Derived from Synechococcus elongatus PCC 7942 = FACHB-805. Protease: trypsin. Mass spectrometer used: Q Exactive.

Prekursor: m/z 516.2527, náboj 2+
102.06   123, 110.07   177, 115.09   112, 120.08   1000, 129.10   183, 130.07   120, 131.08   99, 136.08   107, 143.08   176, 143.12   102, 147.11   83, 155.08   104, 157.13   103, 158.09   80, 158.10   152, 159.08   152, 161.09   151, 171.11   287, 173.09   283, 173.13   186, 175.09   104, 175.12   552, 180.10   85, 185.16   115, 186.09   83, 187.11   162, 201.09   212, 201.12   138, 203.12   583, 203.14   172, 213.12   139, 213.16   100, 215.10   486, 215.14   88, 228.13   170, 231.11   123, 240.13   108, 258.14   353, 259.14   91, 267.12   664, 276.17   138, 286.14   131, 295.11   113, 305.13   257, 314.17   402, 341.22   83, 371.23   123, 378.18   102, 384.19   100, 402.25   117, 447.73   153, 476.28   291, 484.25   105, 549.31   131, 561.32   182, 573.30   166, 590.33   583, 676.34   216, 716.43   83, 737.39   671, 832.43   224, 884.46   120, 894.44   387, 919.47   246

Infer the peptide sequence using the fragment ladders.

In neutral form, the 2+ precursor at m/z 516.2527 has a mass of 1030.491 Da.

y ions, from the C-terminus, starting at water plus a proton (19.018):
y1 175.12: +156.10 = R
y2 276.17: +101.05 = T
y4 476.28: +200.11 = a gap that fits L/I + S, or T + V (order open)
y5 590.33: +114.05 = N
y6 737.39: +147.06 = F
y7 884.46: +147.07 = F
Delta mass, final y ion to intact peptide (MH+): 147.04 = M(+15.99)

Together the steps give M(+15.99)FFN[200.11]TR, with each open stretch written as its mass.

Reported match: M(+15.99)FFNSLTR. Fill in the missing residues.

Gap 200.11 -> SL (200.116)
Peptide mass: 1030.491 Da (calculated).

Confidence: high
Fragment matches: 120.08: Imm-F, 158.09: y1-NH3, 175.12: y1, 231.11: b2-CH4SO, 259.14: y2-NH3, 267.12: a2, 276.17: y2, 295.11: b2, 378.18: b3-CH4SO, 476.28: y4, 484.25: parent-CH4SO²⁺, 573.30: y5-NH3, 590.33: y5, 737.39: y6, 884.46: y7